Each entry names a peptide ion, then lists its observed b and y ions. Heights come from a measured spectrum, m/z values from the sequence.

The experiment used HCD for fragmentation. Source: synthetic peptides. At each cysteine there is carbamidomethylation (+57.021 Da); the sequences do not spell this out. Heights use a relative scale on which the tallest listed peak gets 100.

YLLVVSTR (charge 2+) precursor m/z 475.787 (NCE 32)
Mz=674.420; h=100.0; annotation=y6
Mz=561.336; h=51.0; annotation=y5
Mz=462.267; h=43.0; annotation=y4
Mz=277.155; h=41.0; annotation=b2
Mz=363.199; h=11.0; annotation=y3
Mz=787.504; h=10.0; annotation=y7
Mz=390.239; h=8.0; annotation=b3
Mz=175.119; h=5.0; annotation=y1
Mz=276.167; h=2.0; annotation=y2

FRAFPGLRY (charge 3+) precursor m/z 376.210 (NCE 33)
Mz=508.288; h=100.0; annotation=y4
Mz=522.282; h=59.0; annotation=b4
Mz=605.341; h=51.0; annotation=y5
Mz=375.214; h=32.0; annotation=b3
Mz=304.177; h=29.0; annotation=b2
Mz=303.174; h=24.0; annotation=y5++
Mz=451.266; h=16.0; annotation=y3
Mz=338.182; h=7.0; annotation=y2
Mz=676.357; h=3.0; annotation=b6
Mz=182.081; h=1.0; annotation=y1
Mz=188.111; h=1.0; annotation=b3++
Mz=490.277; h=1.0; annotation=y8++

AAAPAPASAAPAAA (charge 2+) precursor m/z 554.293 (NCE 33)
Mz=161.092; h=100.0; annotation=y2
Mz=329.182; h=92.0; annotation=y4
Mz=143.081; h=79.0; annotation=b2
Mz=708.367; h=62.0; annotation=b9
Mz=637.330; h=59.0; annotation=b8
Mz=779.405; h=54.0; annotation=b10
Mz=311.171; h=51.0; annotation=b4
Mz=214.119; h=46.0; annotation=b3
Mz=947.495; h=36.0; annotation=b12
Mz=400.219; h=34.0; annotation=y5
Mz=382.208; h=32.0; annotation=b5
Mz=726.378; h=23.0; annotation=y9
Mz=876.457; h=16.0; annotation=b11
Mz=471.256; h=14.0; annotation=y6
Mz=232.129; h=13.0; annotation=y3
Mz=479.261; h=9.0; annotation=b6

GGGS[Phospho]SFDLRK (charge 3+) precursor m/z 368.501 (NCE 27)
Mz=208.653; h=100.0; annotation=y3++
Mz=531.325; h=66.0; annotation=y4
Mz=416.298; h=52.0; annotation=y3
Mz=115.050; h=50.0; annotation=b2
Mz=678.393; h=30.0; annotation=y5
Mz=383.216; h=27.0; annotation=y6++
Mz=147.113; h=26.0; annotation=y1
Mz=339.700; h=21.0; annotation=y5++
Mz=303.214; h=13.0; annotation=y2
Mz=765.425; h=12.0; annotation=y6
Mz=466.716; h=7.0; annotation=y7++
Mz=266.166; h=5.0; annotation=y4++
Mz=172.072; h=3.0; annotation=b3
Mz=523.737; h=2.0; annotation=y9++

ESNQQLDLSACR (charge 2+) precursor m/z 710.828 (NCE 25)
Mz=721.330; h=100.0; annotation=y6
Mz=834.414; h=88.0; annotation=y7
Mz=493.219; h=76.0; annotation=y4
Mz=962.472; h=54.0; annotation=y8
Mz=606.303; h=37.0; annotation=y5
Mz=406.187; h=30.0; annotation=y3
Mz=335.150; h=18.0; annotation=y2
Mz=602.791; h=15.0; annotation=y10++
Mz=587.242; h=13.0; annotation=b5
Mz=459.183; h=11.0; annotation=b4
Mz=1090.531; h=11.0; annotation=y9
Mz=175.119; h=9.0; annotation=y1
Mz=700.326; h=9.0; annotation=b6
Mz=545.769; h=6.0; annotation=y9++
Mz=928.437; h=5.0; annotation=b8
Mz=331.125; h=4.0; annotation=b3
Mz=815.353; h=4.0; annotation=b7
Mz=646.307; h=3.0; annotation=y11++
Mz=1204.574; h=3.0; annotation=y10
Mz=217.082; h=2.0; annotation=b2
Mz=1015.469; h=2.0; annotation=b9

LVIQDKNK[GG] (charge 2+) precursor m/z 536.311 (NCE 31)
Mz=859.463; h=100.0; annotation=y6
Mz=213.160; h=53.0; annotation=b2
Mz=746.379; h=47.0; annotation=y5
Mz=618.321; h=38.0; annotation=y4
Mz=430.235; h=20.0; annotation=y6++
Mz=503.294; h=12.0; annotation=y3
Mz=958.532; h=11.0; annotation=y7
Mz=261.156; h=5.0; annotation=y1
Mz=326.244; h=4.0; annotation=b3
Mz=479.769; h=4.0; annotation=y7++
Mz=373.693; h=3.0; annotation=y5++

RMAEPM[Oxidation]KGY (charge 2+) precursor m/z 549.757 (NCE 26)
Mz=732.317; h=100.0; annotation=b6
Mz=488.229; h=82.0; annotation=b4
Mz=459.220; h=72.0; annotation=b8++
Mz=367.198; h=36.0; annotation=y3
Mz=611.286; h=34.0; annotation=y5
Mz=430.710; h=31.0; annotation=b7++
Mz=239.103; h=17.0; annotation=y2
Mz=860.412; h=17.0; annotation=b7
Mz=366.662; h=9.0; annotation=b6++
Mz=293.144; h=8.0; annotation=b5++
Mz=585.281; h=8.0; annotation=b5
Mz=359.186; h=5.0; annotation=b3
Mz=182.081; h=3.0; annotation=y1
Mz=288.149; h=2.0; annotation=b2

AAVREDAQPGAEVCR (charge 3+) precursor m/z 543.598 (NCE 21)
Mz=394.690; h=100.0; annotation=y7++
Mz=788.372; h=62.0; annotation=y7
Mz=841.416; h=52.0; annotation=b8
Mz=421.212; h=29.0; annotation=b8++
Mz=713.358; h=15.0; annotation=b7
Mz=563.261; h=9.0; annotation=y4
Mz=691.319; h=9.0; annotation=y6
Mz=357.182; h=6.0; annotation=b7++
Mz=434.218; h=6.0; annotation=y3
Mz=498.249; h=5.0; annotation=b10++
Mz=634.298; h=5.0; annotation=y5
Mz=642.321; h=4.0; annotation=b6
Mz=533.767; h=3.0; annotation=b11++
Mz=143.081; h=2.0; annotation=b2
Mz=335.150; h=2.0; annotation=y2
Mz=469.738; h=2.0; annotation=b9++
Mz=743.857; h=2.0; annotation=y13++
Mz=598.289; h=1.0; annotation=b12++

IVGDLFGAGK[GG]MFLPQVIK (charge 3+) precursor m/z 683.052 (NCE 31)
Mz=584.377; h=100.0; annotation=y5
Mz=917.998; h=81.0; annotation=y16++
Mz=213.160; h=48.0; annotation=b2
Mz=975.570; h=40.0; annotation=y8
Mz=844.529; h=35.0; annotation=y7
Mz=775.432; h=29.0; annotation=y13++
Mz=697.461; h=28.0; annotation=y6
Mz=967.532; h=23.0; annotation=y17++
Mz=701.897; h=18.0; annotation=y12++
Mz=1274.729; h=17.0; annotation=y10
Mz=702.382; h=16.0; annotation=b7
Mz=831.974; h=14.0; annotation=y14++
Mz=260.197; h=13.0; annotation=y2
Mz=385.208; h=13.0; annotation=b4
Mz=1402.787; h=13.0; annotation=y12
Mz=147.113; h=10.0; annotation=y1
Mz=359.265; h=9.0; annotation=y3
Mz=889.487; h=8.0; annotation=y15++
Mz=637.868; h=6.0; annotation=y10++
Mz=673.387; h=6.0; annotation=y11++
Mz=1217.708; h=6.0; annotation=y9
Mz=645.361; h=5.0; annotation=b6
Mz=1345.766; h=5.0; annotation=y11
Mz=270.181; h=4.0; annotation=b3
Mz=487.324; h=3.0; annotation=y4
Mz=498.292; h=3.0; annotation=b5
Mz=609.357; h=3.0; annotation=y9++
Mz=773.419; h=3.0; annotation=b8
Mz=830.441; h=2.0; annotation=b9
Mz=1072.579; h=2.0; annotation=b10
Mz=1350.688; h=2.0; annotation=b12
Mz=292.692; h=1.0; annotation=y5++
Mz=1549.856; h=1.0; annotation=y13
Mz=1688.883; h=1.0; annotation=b15

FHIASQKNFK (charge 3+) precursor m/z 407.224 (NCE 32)
Mz=285.135; h=100.0; annotation=b2
Mz=398.219; h=34.0; annotation=b3
Mz=408.224; h=32.0; annotation=y3
Mz=822.447; h=30.0; annotation=y7
Mz=147.113; h=29.0; annotation=y1
Mz=536.319; h=23.0; annotation=y4
Mz=751.410; h=21.0; annotation=y6
Mz=294.181; h=16.0; annotation=y2
Mz=411.727; h=14.0; annotation=y7++
Mz=469.256; h=11.0; annotation=b4
Mz=376.208; h=9.0; annotation=y6++
Mz=468.269; h=9.0; annotation=y8++
Mz=536.799; h=7.0; annotation=y9++
Mz=556.288; h=7.0; annotation=b5
Mz=664.378; h=5.0; annotation=y5
Mz=684.346; h=3.0; annotation=b6
Mz=935.531; h=3.0; annotation=y8
Mz=332.692; h=2.0; annotation=y5++
Mz=463.746; h=2.0; annotation=b8++

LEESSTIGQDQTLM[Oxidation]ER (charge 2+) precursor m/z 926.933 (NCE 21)
Mz=1093.494; h=100.0; annotation=y9
Mz=908.414; h=20.0; annotation=y7
Mz=1206.578; h=20.0; annotation=y10
Mz=760.372; h=18.0; annotation=b7
Mz=451.197; h=14.0; annotation=y3
Mz=805.870; h=14.0; annotation=y14++
Mz=1307.626; h=12.0; annotation=y11
Mz=647.288; h=10.0; annotation=b6
Mz=665.329; h=10.0; annotation=y5
Mz=1036.473; h=10.0; annotation=y8
Mz=243.134; h=8.0; annotation=b2
Mz=564.281; h=8.0; annotation=y4
Mz=793.387; h=8.0; annotation=y6
Mz=1394.658; h=8.0; annotation=y12
Mz=304.162; h=6.0; annotation=y2
Mz=372.177; h=6.0; annotation=b3
Mz=459.209; h=6.0; annotation=b4
Mz=741.349; h=6.0; annotation=y13++
Mz=1481.690; h=6.0; annotation=y13
Mz=175.119; h=4.0; annotation=y1
Mz=546.241; h=4.0; annotation=b5
Mz=945.452; h=4.0; annotation=b9
Mz=1060.479; h=4.0; annotation=b10
Mz=1188.538; h=4.0; annotation=b11
Mz=817.394; h=2.0; annotation=b8
Mz=870.391; h=2.0; annotation=y15++
Mz=1289.586; h=2.0; annotation=b12
Mz=1402.670; h=2.0; annotation=b13